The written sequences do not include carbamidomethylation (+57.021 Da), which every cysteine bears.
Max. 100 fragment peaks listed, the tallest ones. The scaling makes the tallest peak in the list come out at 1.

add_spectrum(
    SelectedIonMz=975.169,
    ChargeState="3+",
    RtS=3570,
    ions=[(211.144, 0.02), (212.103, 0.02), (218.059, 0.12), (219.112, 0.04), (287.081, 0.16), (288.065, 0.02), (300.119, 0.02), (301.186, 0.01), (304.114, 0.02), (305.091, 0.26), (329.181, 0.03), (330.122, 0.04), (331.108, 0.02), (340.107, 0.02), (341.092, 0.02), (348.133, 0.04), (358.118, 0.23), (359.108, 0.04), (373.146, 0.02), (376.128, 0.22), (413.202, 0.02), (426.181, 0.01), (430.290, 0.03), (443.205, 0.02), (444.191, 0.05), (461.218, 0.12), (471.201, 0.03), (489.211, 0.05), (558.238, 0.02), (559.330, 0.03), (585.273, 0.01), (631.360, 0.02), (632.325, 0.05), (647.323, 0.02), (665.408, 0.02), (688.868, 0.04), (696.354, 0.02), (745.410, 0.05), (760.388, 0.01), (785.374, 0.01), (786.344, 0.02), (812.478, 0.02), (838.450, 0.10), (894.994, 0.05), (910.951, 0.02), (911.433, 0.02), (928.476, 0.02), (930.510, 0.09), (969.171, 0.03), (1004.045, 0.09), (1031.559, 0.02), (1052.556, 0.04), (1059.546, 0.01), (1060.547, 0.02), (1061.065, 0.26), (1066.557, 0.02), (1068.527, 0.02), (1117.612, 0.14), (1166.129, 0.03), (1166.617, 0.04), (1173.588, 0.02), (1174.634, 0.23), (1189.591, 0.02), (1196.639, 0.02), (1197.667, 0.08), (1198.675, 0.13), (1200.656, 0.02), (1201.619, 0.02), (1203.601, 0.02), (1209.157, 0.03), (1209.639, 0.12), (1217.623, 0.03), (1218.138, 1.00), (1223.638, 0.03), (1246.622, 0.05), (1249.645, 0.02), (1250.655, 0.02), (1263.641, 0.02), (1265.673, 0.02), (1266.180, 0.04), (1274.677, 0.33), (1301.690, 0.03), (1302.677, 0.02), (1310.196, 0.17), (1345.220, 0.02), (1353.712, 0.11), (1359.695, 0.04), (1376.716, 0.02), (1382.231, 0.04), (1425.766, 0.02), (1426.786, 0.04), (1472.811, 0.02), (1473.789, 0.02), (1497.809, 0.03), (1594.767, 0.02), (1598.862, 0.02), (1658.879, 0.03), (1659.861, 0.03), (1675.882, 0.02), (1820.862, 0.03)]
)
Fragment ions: y3 +VRR at 430.290, y4 +E at 559.330, y11 at 1263.641, y11++ at 632.325, y12 +L at 1376.716, y12++ at 688.868, y13++ +I at 745.410, y14 +W at 1675.882, y14++ at 838.450, y15++ +I at 894.994, y16++ +A at 930.510, y17++ +F at 1004.045, y18++ +N at 1061.065, y19++ +L at 1117.612, y20++ +N at 1174.634, y21++ +S at 1218.138, y22++ +I at 1274.677, y23++ +A at 1310.196, y24++ +S at 1353.712, y25++ +G at 1382.231, b2 +CG at 218.059, b3 +S at 305.091, b4 +A at 376.128, b5 +I at 489.211, y8-NH3 at 928.476, y10-NH3 at 1189.591, y11-NH3 at 1246.622, y12-NH3 at 1359.695, y14-NH3 at 1658.879, y18-NH3++ at 1052.556, y20-NH3++ at 1166.129, y21-NH3++ at 1209.639, y22-H2O++ at 1265.673, y22-NH3++ at 1266.180, y23-NH3++ at 1301.690, y24-NH3++ at 1345.220, b3-H2O at 287.081, b4-H2O at 358.118, b5-H2O at 471.201, b6-H2O at 558.238, b8-NH3 at 786.344, a4 at 348.133, a5 at 461.218, p-H2O+++ at 969.171, internal FA at 219.112, internal GSAI at 329.181
Assignment: CGSAISNLNFAIWILGNFGTVEEVRR
Estimated probability: 0.99
Modified residues: only the fixed ones | Elemental formula: C130H203N37O38S | Bond coverage: 17 of 25 | Protein match: Choloylglycine hydrolase/NAAA C-terminal domain-containing protein (PMEA_00025238, A0AAU9XLW7) | Location: 122-147 | Measured neutral mass: 2922.485 Da

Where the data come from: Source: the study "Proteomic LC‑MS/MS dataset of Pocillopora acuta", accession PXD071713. Organism: Pocillopora acuta. Recorded for this sample: material: whole larvae (pool of 10); time: stage 4 settler. Peptides were generated by digestion with trypsin. Spectra were acquired by HCD fragmentation; the instrument was Q Exactive HF.